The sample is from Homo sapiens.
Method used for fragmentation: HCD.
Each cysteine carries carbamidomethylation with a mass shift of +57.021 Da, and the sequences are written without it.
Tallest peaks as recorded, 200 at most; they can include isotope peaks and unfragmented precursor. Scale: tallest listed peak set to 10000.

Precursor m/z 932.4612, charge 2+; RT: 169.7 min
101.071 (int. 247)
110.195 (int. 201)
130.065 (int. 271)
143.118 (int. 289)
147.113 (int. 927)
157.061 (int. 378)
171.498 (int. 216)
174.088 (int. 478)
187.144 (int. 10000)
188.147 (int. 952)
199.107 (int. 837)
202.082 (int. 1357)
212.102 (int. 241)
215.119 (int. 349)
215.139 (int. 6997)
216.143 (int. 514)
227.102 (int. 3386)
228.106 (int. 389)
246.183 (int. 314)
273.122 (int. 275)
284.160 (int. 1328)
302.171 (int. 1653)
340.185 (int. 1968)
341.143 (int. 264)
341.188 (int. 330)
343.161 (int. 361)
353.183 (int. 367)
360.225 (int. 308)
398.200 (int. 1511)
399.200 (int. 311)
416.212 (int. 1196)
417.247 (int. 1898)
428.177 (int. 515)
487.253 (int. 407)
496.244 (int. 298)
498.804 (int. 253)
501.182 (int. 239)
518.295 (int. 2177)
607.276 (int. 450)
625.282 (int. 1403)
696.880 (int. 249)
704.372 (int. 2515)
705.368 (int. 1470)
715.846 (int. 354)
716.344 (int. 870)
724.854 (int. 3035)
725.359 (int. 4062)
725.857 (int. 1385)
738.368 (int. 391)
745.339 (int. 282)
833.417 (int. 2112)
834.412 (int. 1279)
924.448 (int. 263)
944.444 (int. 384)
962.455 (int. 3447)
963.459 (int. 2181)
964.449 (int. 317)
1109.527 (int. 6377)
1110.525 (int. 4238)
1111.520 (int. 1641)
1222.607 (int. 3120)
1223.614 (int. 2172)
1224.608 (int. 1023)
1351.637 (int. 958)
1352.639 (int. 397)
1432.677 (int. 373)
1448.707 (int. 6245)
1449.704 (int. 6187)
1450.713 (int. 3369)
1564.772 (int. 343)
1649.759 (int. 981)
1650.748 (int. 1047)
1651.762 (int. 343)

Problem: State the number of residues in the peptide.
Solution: 16 residues.

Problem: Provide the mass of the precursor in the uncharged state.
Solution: 1862.908 Da, found by subtracting 1.00728 from the m/z and multiplying the difference by 2.

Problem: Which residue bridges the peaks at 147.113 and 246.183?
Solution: The gap is 99.070, which matches valine (V), residue mass 99.068.

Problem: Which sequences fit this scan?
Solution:
#1 TLSNPELFEEWTGNVK [99%]

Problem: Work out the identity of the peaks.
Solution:
| m/z | ion |
|---|---|
| 187.144 | a(2)+ |
| 215.139 | b(2)+ |
| 1109.527 | y(9)+ |
| 1448.707 | y(12)+ |
| 1449.704 | y(12)+ 13C |
| 1110.525 | y(9)+ 13C |
| 725.359 | y(12)++ 13C |
| 962.455 | y(8)+ |
| 227.102 | internal PE |
| 1450.713 | y(12)+ 13C2 |
| 1222.607 | y(10)+ |
| 724.854 | y(12)++ |
| 704.372 | y(6)+ |
| 963.459 | y(8)+ 13C |
| 518.295 | y(5)+ |
| 1223.614 | y(10)+ 13C |
| 833.417 | y(7)+ |
| 340.185 | internal PEL |
| 417.247 | y(4)+ |
| 302.171 | b(3)+ |
| 1111.520 | y(9)+ 13C2 |
| 398.200 | b(4)-H2O+ |
| 625.282 | b(6)-NH3+ |
| 725.857 | y(12)++ 13C2 |
| 202.082 | internal SN |
| 284.160 | b(3)-H2O+ |
| 416.212 | b(4)+ |
| 1224.608 | y(10)+ 13C2 |
| 1351.637 | y(11)+ |
| 188.147 | a(2)+ 13C |
| 147.113 | y(1)+ |
| 716.344 | y(12)-NH3++ |
| 199.107 | internal PE-CO |
| 428.177 | internal SNPE |
| 216.143 | b(2)+ 13C |
| 174.088 | internal SN-CO |
| 487.253 | internal PELF |
| 1352.639 | y(11)+ 13C |
| 738.368 | b(7)-NH3+ |
| 228.106 | internal PE 13C |
| 944.444 | y(8)-H2O+ |
| 715.846 | y(12)-H2O++ |
| 341.188 | internal PEL 13C |
| 246.183 | y(2)+ |
| 399.200 | b(4)-H2O+ 13C |
| 360.225 | y(3)+ |
| 496.244 | b(5)-NH3+ |
| 745.339 | internal PELFEE |
| 341.143 | internal NPE |
| 212.102 | internal NP |

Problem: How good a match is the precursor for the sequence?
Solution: The calculated m/z is 932.4598, so the error is +1.5 ppm.